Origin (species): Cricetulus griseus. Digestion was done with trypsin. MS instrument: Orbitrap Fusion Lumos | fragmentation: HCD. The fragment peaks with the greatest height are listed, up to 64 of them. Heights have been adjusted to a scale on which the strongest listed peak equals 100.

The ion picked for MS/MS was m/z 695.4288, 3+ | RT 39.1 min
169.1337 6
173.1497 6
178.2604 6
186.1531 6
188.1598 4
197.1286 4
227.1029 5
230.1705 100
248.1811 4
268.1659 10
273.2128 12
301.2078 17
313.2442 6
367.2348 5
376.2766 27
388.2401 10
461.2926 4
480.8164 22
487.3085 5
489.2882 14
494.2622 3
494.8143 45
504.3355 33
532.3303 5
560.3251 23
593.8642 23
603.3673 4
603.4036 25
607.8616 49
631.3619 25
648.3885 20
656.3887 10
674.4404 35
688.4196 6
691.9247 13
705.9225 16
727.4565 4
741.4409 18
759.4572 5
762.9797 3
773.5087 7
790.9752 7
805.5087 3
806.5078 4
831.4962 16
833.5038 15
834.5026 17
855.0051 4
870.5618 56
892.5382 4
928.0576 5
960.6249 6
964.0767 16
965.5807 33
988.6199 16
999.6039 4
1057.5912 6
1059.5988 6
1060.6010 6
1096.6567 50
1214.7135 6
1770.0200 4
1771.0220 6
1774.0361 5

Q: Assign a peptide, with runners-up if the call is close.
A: (+229.16)-ASTAAK(+229.16)PEPVAVQK(+229.16)
Posterior probability: 0.99
Could also be: none

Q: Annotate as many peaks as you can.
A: 230.1705 (intact tag); 870.5618 (y6); 1096.6567 (y8); 607.8616 (b8++); 494.8143 (b6++); 674.4404 (y4); 504.3355 (y2); 376.2766 (y1); 603.4036 (y3); 631.3619 (b5); 560.3251 (b4); 741.4409 (b11++); 301.2078 (b1); 705.9225 (b10++); 988.6199 (b6); 489.2882 (b3); 273.2128 (a1); 388.2401 (b2); 268.1659 (int PVA); 656.3887 (b9++); 790.9752 (b12++); 773.5087 (y5); 1214.7135 (b8); 960.6249 (a6); 169.1337 (int PV-CO); 227.1029 (int PE); 487.3085 (y2-NH3); 532.3303 (a4); 367.2348 (int PVAV); 999.6039 (y7); 197.1286 (int PV); 727.4565 (y9++); 892.5382 (y13++); 603.3673 (a5); 461.2926 (a3); 855.0051 (b13++); 494.2622 (int PEPVA); 762.9797 (y10++)

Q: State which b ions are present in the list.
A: b1, b2, b3, b4, b5, b6, b8, b9, b10, b11, b12 and b13.

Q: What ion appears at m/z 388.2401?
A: For m/z 388.2401, the assignment is b2: the first 2 residues (AS), charge 1+.

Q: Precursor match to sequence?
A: That is an error of +1.7 ppm, since the calculated m/z is 695.4276.